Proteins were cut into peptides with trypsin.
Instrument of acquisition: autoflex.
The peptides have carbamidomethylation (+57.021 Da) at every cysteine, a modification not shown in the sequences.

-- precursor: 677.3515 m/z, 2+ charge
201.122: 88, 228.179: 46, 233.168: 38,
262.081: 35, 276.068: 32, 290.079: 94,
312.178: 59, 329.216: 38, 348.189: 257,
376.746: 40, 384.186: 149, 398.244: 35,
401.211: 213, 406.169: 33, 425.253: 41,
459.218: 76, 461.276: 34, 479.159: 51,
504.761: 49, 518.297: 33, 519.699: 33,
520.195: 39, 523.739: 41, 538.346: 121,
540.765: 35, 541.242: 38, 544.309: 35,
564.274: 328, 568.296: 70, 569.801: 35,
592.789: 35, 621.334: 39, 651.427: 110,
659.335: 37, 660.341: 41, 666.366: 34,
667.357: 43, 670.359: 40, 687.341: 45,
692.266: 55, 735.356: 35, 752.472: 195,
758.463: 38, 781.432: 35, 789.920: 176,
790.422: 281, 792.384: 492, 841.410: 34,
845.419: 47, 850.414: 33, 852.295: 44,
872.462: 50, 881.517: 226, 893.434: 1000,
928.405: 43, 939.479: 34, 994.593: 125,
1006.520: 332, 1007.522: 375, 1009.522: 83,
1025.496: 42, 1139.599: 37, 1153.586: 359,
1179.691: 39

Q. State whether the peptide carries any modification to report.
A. Modifications to report: none.

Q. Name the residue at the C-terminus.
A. R, that is, arginine.

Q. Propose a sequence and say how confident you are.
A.
1. SLFLTDLYPER (confident)

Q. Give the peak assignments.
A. 401.211 = y3 | 564.274 = y4 | 792.384 = y6 | 893.434 = y7 | 1006.520 = y8 | 1153.586 = y9 | 201.122 = b2 | 348.189 = b3 | 461.276 = b4 | 790.422 = b7 | 384.186 = y3-NH3 | 660.341 = y5-NH3 | 568.296 = y9-H2O²⁺ | 544.309 = b5-H2O | 659.335 = b6-H2O | 1007.522 = y8 iso1

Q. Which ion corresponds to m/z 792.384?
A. The peak at m/z 792.384 is the ion y6, which here means the last 6 residues (DLYPER), charge 1+.

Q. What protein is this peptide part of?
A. Septin-2 (SEPTIN2, Q15019), residues 56 to 66.

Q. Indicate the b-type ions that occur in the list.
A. b2, b3, b4 and b7.

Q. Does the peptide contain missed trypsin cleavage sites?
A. No missed sites.